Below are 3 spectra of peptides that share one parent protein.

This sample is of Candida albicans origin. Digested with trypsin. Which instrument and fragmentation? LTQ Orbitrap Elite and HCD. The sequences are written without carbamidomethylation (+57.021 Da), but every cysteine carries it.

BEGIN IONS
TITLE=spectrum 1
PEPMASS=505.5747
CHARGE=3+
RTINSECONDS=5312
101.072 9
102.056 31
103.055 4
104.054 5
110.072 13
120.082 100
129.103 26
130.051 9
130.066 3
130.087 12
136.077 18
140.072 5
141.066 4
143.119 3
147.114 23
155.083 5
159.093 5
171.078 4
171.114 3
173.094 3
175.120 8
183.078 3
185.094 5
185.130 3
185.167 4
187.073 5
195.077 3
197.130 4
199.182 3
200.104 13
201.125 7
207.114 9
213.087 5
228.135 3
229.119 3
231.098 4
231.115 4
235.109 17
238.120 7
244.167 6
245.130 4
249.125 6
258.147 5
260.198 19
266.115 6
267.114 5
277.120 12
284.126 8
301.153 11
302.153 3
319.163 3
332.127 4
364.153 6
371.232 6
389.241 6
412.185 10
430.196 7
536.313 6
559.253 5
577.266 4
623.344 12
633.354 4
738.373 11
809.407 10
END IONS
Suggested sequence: ETAQFEADSFELK (99%)
Peaks accounted for: 101.072 = Q immonium, 102.056 = a1, 120.082 = F immonium, 129.103 = y1-H2O, 130.087 = y1-NH3, 147.114 = y1, 155.083 = int TA-H2O, 173.094 = int TA, 187.073 = int AD, 200.104 = int AQ, 207.114 = int SF-CO, 213.087 = b2-H2O, 231.098 = b2, 235.109 = int SF, 249.125 = int FE-CO, 260.198 = y2, 277.120 = int FE, 284.126 = b3-H2O, 301.153 = int TAQ, 364.153 = int SFE, 371.232 = y3-H2O, 389.241 = y3, 412.185 = b4-H2O, 430.196 = b4, 536.313 = y4, 559.253 = b5-H2O, 577.266 = b5, 623.344 = y5, 738.373 = y6, 809.407 = y7

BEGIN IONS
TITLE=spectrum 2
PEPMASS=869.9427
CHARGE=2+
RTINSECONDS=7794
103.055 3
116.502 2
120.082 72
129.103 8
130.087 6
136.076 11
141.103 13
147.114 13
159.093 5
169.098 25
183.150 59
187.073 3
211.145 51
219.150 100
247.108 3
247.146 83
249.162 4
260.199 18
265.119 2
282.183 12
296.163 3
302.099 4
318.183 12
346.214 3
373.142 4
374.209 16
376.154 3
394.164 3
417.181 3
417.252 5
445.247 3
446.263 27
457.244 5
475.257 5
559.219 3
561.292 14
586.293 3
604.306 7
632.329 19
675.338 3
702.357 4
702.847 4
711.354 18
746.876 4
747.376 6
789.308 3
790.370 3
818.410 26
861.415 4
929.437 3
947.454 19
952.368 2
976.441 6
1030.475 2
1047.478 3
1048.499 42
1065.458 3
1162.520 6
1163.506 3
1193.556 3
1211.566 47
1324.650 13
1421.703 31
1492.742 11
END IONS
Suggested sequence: FVAPLYTEWADGEIK (99%)
Peaks accounted for: 120.082 = F immonium, 129.103 = y1-H2O, 130.087 = y1-NH3, 136.076 = Y immonium, 141.103 = int AP-CO, 147.114 = y1, 159.093 = W immonium, 169.098 = int AP, 183.150 = int PL-CO, 187.073 = int AD, 211.145 = int PL, 219.150 = a2, 247.108 = int YT-H2O, 247.146 = b2, 260.199 = y2, 265.119 = int YT, 282.183 = int APL, 302.099 = int DGE, 318.183 = b3, 374.209 = int PLY, 376.154 = int YTE-H2O, 394.164 = int YTE, 417.181 = int TEW, 445.247 = int APLY, 446.263 = y4, 475.257 = int PLYT, 561.292 = y5, 604.306 = int PLYTE, 632.329 = y6, 702.847 = y12-NH3++, 711.354 = y12++, 746.876 = y13++, 747.376 = y13++ M+1, 818.410 = y7, 929.437 = y8-H2O, 947.454 = y8, 1048.499 = y9, 1193.556 = y10-H2O, 1211.566 = y10, 1324.650 = y11, 1421.703 = y12, 1492.742 = y13

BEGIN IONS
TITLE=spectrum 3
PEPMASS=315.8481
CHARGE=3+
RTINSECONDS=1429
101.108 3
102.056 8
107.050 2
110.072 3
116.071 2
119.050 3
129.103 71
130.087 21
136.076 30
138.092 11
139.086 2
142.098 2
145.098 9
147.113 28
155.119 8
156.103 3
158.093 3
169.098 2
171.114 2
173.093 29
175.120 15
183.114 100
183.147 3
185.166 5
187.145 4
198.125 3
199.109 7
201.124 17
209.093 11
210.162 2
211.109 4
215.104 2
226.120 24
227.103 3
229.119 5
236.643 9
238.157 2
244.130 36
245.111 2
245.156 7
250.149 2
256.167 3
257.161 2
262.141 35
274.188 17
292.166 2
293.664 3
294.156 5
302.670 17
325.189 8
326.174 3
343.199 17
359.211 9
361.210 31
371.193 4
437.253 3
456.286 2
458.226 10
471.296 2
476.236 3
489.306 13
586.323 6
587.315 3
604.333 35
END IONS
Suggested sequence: EVIDKVDK (99%)
Peaks accounted for: 101.108 = K immonium, 102.056 = a1, 129.103 = y1-H2O, 130.087 = y1-NH3, 147.113 = y1, 201.124 = a2, 211.109 = b2-H2O, 215.104 = int VD, 229.119 = b2, 236.643 = y4-NH3++, 244.130 = y2-H2O, 245.156 = y4++, 262.141 = y2, 293.664 = y5-H2O++, 294.156 = y5-NH3++, 302.670 = y5++, 343.199 = y3-H2O, 359.211 = y6++, 361.210 = y3, 456.286 = int VIDK, 458.226 = int DKVD, 471.296 = y4-H2O, 489.306 = y4, 586.323 = y5-H2O, 604.333 = y5

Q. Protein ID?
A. ATP synthase subunit 4 (ATP4, Q59ZE0).

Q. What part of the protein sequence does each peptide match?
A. FVAPLYTEWADGEIK (97-111), ETAQFEADSFELK (154-166), EVIDKVDK (200-207).

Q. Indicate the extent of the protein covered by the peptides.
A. Sequence coverage: 36/233 residues, 15%.